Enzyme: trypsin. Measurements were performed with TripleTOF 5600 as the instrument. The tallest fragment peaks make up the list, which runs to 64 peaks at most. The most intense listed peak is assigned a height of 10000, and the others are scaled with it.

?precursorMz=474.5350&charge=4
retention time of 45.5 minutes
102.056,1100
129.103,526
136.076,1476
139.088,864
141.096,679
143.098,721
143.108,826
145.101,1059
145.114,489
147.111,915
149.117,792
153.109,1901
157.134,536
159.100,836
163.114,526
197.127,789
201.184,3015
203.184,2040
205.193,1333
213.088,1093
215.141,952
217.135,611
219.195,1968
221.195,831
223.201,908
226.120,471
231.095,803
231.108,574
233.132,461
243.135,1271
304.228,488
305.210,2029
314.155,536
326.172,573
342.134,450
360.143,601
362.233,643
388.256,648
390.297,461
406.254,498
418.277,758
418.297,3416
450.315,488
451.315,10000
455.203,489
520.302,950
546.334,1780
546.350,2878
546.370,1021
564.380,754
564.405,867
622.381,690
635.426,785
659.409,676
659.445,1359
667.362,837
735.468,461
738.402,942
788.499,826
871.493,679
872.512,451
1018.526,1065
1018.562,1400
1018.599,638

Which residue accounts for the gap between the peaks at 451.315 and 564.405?
A gap of 113.090 fits leucine or isoleucine (L/I), residue mass 113.084.

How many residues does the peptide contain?
11 amino acid residues.

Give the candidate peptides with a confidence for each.
[+304.2054]-LQLETEIEALK[+304.2054] (99%)

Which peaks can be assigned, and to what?
102.056 = imm. E, 305.210 = whole tag, 390.297 = a1, 418.297 = b1, 451.315 = y1, 546.350 = b2, 564.405 = y2, 659.445 = b3, 872.512 = b5-NH3, 1018.562 = b6

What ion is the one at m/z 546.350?
The peak at m/z 546.350 is the ion b2, which here means the first 2 residues (LQ), charge 1+.

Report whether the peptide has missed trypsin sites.
The peptide contains none.